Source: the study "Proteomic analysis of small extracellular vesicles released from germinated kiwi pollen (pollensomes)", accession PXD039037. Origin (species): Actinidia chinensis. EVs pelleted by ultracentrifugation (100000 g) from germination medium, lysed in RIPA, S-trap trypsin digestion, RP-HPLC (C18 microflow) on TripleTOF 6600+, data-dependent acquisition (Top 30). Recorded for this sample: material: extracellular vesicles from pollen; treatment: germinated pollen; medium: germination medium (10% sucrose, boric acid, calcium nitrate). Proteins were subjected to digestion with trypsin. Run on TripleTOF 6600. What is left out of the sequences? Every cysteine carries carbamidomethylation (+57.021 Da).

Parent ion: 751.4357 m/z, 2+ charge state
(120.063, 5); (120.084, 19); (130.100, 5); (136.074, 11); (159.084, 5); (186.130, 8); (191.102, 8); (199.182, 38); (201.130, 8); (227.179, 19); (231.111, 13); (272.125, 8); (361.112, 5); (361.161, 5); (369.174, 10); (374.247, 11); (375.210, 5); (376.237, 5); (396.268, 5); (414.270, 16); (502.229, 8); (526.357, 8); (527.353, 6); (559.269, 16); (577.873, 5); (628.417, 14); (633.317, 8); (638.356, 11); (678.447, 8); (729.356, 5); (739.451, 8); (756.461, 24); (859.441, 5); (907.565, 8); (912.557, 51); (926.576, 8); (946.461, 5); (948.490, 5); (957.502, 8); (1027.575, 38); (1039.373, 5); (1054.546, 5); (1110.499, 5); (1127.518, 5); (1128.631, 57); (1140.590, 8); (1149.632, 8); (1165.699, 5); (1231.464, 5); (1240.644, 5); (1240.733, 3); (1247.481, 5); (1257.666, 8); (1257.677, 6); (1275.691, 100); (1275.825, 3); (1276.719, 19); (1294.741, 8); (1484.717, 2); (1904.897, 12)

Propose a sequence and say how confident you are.
LIFTDGVQTLGPLK (very high, 99%)

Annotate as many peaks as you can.
y(4) 414.270
y(5) 527.353
y(7) 756.461
y(9) 912.557
y(10) 1027.575
y(11) 1128.631
y(12) 1275.691
y(12)(2+) 638.356
b(2) 227.179
b(3) 374.247
y(12)-18 1257.677
b(9)-18 957.502
a(2) 199.182
int DGV 272.125
imm. F 120.084